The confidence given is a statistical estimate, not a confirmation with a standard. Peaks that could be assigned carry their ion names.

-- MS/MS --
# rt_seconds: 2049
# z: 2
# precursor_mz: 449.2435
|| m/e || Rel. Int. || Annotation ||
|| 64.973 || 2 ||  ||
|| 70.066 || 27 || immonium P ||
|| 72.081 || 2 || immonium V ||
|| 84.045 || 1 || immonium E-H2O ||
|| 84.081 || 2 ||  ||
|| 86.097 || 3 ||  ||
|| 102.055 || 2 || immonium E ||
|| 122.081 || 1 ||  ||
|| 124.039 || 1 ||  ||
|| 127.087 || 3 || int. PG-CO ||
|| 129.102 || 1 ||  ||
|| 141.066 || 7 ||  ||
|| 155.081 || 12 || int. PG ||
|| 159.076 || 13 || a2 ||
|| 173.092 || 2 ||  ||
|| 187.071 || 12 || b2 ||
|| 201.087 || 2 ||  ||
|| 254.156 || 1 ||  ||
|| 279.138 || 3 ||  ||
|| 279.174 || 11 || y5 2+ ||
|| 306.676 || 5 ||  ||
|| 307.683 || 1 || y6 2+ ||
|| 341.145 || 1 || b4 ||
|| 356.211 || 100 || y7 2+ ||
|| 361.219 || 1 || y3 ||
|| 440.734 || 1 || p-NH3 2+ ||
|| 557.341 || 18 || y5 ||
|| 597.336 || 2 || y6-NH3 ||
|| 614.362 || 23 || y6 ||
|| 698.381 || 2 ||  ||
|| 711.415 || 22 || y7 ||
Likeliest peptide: GEPGPVRSV (very high)
Formula: C38H64N12O13 | Calculated monoisotopic mass: 896.4716 Da | Error: +1.0 ppm | Bonds covered: 4 of 8 | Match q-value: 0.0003 | From protein: Katanin p80 WD40 repeat-containing subunit B1 (KATNB1, Q9BVA0) | Position in protein: 229-237 | Taxon: Homo sapiens | Neutral mass: 896.472 Da | Order not fixed by the main ion series: G1-E2, P5-V6, R7-V9

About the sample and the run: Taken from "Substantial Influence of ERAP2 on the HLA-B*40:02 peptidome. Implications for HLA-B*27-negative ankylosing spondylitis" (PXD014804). The sample under study is from Homo sapiens. Recorded for this sample: strain: HMy2.C1R transfected with HLA-B*40:02; material: B lymphoblastoid cells; extract: HLA class I-bound peptides (W6/32 immunoaffinity, acid elution). No protease digestion was performed before the peptides were measured. The spectra come from Q Exactive, and fragmentation was by HCD.